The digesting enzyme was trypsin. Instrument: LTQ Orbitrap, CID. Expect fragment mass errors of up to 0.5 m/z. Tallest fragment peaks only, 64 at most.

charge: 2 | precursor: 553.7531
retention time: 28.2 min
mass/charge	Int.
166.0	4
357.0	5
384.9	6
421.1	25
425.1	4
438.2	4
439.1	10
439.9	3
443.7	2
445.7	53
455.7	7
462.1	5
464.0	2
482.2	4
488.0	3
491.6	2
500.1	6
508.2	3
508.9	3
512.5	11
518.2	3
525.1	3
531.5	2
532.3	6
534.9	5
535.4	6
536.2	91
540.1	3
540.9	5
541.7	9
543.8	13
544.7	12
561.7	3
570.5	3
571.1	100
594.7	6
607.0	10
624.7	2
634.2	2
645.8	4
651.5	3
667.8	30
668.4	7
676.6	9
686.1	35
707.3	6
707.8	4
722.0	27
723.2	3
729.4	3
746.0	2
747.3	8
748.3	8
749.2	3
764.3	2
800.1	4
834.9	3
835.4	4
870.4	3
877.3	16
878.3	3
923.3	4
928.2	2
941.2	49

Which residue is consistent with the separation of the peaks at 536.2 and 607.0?
Observed 70.8, residue mass 71.0, matched to alanine (A).

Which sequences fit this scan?
AAEIDADPSAF [very high]

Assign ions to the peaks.
166.0 y1, 357.0 a4, 384.9 b4, 421.1 y4, 500.1 b5, 536.2 y5, 571.1 b6, 607.0 y6, 686.1 b7, 722.0 y7, 723.2 y7+i, 870.4 b9, 923.3 b10-H2O, 941.2 b10

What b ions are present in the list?
b4, b5, b6, b7, b9 and b10.